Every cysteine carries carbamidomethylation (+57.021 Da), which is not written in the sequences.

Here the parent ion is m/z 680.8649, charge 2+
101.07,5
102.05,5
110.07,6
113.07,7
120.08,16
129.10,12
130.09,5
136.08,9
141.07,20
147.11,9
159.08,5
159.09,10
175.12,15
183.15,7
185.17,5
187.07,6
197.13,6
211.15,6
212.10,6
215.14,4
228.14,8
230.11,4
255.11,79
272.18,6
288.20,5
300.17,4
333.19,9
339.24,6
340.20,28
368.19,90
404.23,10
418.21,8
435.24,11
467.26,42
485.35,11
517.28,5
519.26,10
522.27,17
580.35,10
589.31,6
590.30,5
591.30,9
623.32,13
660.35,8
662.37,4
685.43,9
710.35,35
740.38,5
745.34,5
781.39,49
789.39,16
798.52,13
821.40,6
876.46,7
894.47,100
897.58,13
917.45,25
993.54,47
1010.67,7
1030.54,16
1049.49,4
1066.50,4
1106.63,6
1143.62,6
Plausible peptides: {"[Carbamyl]-PNLVLASTSPYR": "high"}
Mods: carbamylation on the N-terminus; Formula: C60H97N17O19; Theoretical neutral mass: 1359.7147 Da; Mass error: +0.4 ppm; Matched intensity: 64%; Cleavages seen: 10 of 11; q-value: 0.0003; Measured neutral mass: 1359.715 Da
Peak annotations:
175.12  y1
435.24  y3
522.27  y4
623.32  y5
710.35  y6
781.39  y7
894.47  y8
993.54  y9
1106.63  y10
141.07  b1
255.11  b2
368.19  b3
467.26  b4
580.35  b5
418.21  y3-NH3
876.46  y8-H2O
113.07  a1
340.20  a3
159.08  internal AS
228.14  internal NL
136.08  immonium Y

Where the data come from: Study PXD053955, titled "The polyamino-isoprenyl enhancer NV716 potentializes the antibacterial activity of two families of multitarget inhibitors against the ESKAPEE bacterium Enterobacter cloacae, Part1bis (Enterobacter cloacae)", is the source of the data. The material is from Enterobacter cloacae. Recorded for this sample: strain: ATCC 23355; material: cell lysate; extract: streptavidin enrichment of click-labelled proteins. Protein cleavage by trypsin. Instrument for these spectra: Q Exactive Plus. Fragment peaks have been charge-reduced to 1+ wherever their charge could be determined.